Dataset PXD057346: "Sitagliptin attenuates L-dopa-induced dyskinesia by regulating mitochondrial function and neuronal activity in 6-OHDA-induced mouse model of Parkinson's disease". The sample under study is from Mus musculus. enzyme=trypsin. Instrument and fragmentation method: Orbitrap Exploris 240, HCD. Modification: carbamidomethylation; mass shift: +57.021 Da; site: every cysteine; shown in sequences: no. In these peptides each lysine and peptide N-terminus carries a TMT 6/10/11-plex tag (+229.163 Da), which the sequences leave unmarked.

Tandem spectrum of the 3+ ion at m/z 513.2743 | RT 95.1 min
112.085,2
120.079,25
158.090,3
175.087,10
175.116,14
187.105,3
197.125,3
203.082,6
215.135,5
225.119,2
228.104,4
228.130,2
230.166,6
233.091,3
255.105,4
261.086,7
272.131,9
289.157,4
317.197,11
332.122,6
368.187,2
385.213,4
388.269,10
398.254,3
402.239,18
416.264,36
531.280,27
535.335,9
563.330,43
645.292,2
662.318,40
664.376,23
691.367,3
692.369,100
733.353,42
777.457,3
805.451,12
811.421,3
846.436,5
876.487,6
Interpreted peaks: 175.12 is y1, 289.16 is y2, 402.24 is y3, 531.28 is y4, 662.32 is y5, 733.35 is y6, 846.44 is y7, 317.20 is b1, 416.26 is b2, 563.33 is b3, 692.37 is b4, 805.45 is b5, 876.49 is b6, 158.09 is y1-NH3, 272.13 is y2-NH3, 385.21 is y3-NH3, 645.29 is y5-NH3, 398.25 is b2-H2O, 388.27 is a2, 535.34 is a3, 664.38 is a4, 777.46 is a5, 175.09 is internal-AM-CO, 203.08 is internal-AM, 228.13 is internal-LN, 233.09 is internal-ME-CO, 261.09 is internal-ME, 332.12 is internal-AME, 112.09 is Imm-R-NH3, 120.08 is Imm-F, 230.17 is whole tag
Likeliest peptide: SVFEIAMELNR [very high, 99%]
Modifications: only the fixed ones; Calculated monoisotopic mass: 1536.8173 Da; Error: -10.5 ppm; Backbone bonds with an ion: 10 of 10; Protein match: Lipoamide acyltransferase component of branched-chain alpha-keto acid dehydrogenase complex, mitochondrial (Dbt, P53395); Position in protein: 366-376; Taxon: Mus musculus; Observed mass: 1536.801 Da